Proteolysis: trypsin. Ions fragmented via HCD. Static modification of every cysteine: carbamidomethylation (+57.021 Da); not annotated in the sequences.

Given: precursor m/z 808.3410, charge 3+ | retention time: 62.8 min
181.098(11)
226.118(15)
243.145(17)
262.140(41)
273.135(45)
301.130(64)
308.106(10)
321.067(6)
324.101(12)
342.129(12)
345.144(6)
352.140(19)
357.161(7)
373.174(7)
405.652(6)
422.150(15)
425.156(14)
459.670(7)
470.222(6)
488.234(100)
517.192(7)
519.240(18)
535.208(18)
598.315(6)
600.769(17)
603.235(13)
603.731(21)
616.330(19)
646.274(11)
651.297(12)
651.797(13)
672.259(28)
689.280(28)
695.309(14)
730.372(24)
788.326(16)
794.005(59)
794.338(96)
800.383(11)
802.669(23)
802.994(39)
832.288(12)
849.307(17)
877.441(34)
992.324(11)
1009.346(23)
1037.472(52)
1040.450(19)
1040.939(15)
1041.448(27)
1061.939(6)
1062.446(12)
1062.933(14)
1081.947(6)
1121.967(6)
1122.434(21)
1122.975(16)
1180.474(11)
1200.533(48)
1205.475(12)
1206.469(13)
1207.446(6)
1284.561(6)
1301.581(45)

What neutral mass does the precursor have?
2422.001 Da, found by subtracting 1.00728 from the m/z and multiplying the difference by 3.

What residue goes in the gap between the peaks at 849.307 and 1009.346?
The difference is 160.039, which corresponds to cysteine (C) with carbamidomethylation, residue mass 160.031.

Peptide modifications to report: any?
Yes, this peptide carries carbamylation on the N-terminus.

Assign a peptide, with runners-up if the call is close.
[Carbamyl]-HYCGKCCLTYCFNKPEDK - 90% / HYCGK[Carbamyl]CCLTYCFNKPEDK - 5%
The peaks do not settle the modification site.

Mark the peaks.
262.140 y2 | 488.234 y4 | 616.330 y5 | 730.372 y6 | 877.441 y7 | 1037.472 y8 | 519.240 y8^2 | 1200.533 y9 | 600.769 y9^2 | 1301.581 y10 | 651.297 y10^2 | 1040.450 y16^2 | 1121.967 y17^2 | 689.280 b5 | 345.144 b5^2 | 849.307 b6 | 425.156 b6^2 | 1009.346 b7 | 1122.434 b8 | 373.174 y3-H2O | 470.222 y4-H2O | 598.315 y5-H2O | 1284.561 y10-NH3 | 672.259 b5-NH3 | 832.288 b6-NH3 | 992.324 b7-NH3 | 1205.475 b9-H2O | 603.235 b9-H2O^2 | 603.731 b9-NH3^2 | 802.669 precursor-NH3^3 | 243.145 internal NK | 308.106 internal CF | 321.067 internal CC | 324.101 internal YC | 342.129 internal PED | 422.150 internal CFN | 651.797 y10^2+i | 1206.469 b9-H2O+i

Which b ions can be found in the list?
b5, b6, b7 and b8.

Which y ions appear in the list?
y2, y4, y5, y6, y7, y8, y9, y10, y16 and y17.